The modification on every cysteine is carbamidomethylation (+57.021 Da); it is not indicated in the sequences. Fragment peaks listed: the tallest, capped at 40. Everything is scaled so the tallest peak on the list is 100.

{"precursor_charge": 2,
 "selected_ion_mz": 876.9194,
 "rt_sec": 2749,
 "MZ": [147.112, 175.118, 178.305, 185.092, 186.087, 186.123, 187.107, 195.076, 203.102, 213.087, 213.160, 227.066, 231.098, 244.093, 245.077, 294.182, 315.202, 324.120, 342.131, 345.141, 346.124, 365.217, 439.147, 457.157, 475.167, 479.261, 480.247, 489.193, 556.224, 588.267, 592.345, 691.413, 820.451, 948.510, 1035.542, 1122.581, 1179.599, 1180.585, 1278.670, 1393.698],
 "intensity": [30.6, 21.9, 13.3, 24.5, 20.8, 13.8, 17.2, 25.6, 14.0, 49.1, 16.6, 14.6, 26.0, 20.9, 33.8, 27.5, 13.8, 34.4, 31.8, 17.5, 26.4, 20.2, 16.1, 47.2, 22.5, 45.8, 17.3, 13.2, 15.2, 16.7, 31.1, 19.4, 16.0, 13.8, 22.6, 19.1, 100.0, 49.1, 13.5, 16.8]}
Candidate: ETEN(+0.98)VGSSQEVINAFK
Certainty: very strong
Runners-up: n/a
Chemical formula: C74H117N19O30
Calculated monoisotopic mass: 1751.8214 Da
Error: +1.6 ppm
Backbone bonds with an ion: 14 of 15
Precursor neutral mass: 1751.824 Da
Order not fixed by the main ion series: E1-T2
Identified fragments: 147.112 (y1) | 186.087 (internal NA) | 203.102 (a2) | 213.087 (b2-H2O) | 213.160 (internal VI) | 227.066 (internal EN(+0.98)-H2O) | 231.098 (b2) | 245.077 (internal EN(+0.98)) | 294.182 (y2) | 342.131 (b3-H2O) | 345.141 (internal SQE) | 346.124 (internal TEN(+0.98)) | 365.217 (y3) | 457.157 (b4-H2O) | 475.167 (b4) | 479.261 (y4) | 556.224 (b5-H2O) | 592.345 (y5) | 691.413 (y6) | 820.451 (y7) | 948.510 (y8) | 1035.542 (y9) | 1122.581 (y10) | 1179.599 (y11) | 1278.670 (y12) | 1393.698 (y13)

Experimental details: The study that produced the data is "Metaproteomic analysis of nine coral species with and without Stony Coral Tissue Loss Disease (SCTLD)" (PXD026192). Sample conditions: organism: Meandrina meandrites; material: coral nubbin (tissue with skeleton). The peptides result from digestion with trypsin. What were the spectra measured on? Orbitrap Fusion Lumos.